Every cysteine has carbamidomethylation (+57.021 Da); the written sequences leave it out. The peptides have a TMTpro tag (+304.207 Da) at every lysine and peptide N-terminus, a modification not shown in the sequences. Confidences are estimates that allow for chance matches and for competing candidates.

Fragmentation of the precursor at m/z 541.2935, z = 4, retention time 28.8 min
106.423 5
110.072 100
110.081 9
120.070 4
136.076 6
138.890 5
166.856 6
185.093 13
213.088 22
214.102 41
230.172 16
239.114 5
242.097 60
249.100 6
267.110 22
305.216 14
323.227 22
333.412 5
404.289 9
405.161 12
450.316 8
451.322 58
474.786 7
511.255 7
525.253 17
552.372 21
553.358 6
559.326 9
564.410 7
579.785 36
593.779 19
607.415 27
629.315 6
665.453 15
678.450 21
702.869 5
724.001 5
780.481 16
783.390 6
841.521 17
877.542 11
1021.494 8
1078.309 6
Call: HEFDSEHVPDLTK
Confidence in the match: firm
Chemical formula: C84[13C]14H150N20[15N]4O30; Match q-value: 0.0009; Source protein: Rho GTPase-activating protein 32 (Arhgap32, Q811P8)
Peaks accounted for:
106.423 5 ?
110.072 100 Imm-H
110.081 9 ?
120.070 4 ?
136.076 6 ?
138.890 5 ?
166.856 6 ?
185.093 13 ?
213.088 22 ?
214.102 41 ?
230.172 16 ?
239.114 5 ?
242.097 60 ?
249.100 6 ?
267.110 22 ?
305.216 14 cleaved tag
323.227 22 ?
333.412 5 ?
404.289 9 ?
405.161 12 ?
450.316 8 ?
451.322 58 y1
474.786 7 ?
511.255 7 ?
525.253 17 b6^2
552.372 21 y2
553.358 6 ?
559.326 9 ?
564.410 7 ?
579.785 36 ?
593.779 19 b7^2
607.415 27 ?
629.315 6 ?
665.453 15 y3
678.450 21 ?
702.869 5 ?
724.001 5 ?
780.481 16 y4
783.390 6 ?
841.521 17 ?
877.542 11 y5
1021.494 8 ?
1078.309 6 ?

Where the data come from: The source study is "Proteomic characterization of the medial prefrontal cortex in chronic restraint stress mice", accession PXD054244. Taxon: Mus musculus. Experimental condition: material: medial prefrontal cortex. The proteins underwent trypsin digestion. Acquisition instrument: Orbitrap Fusion Lumos.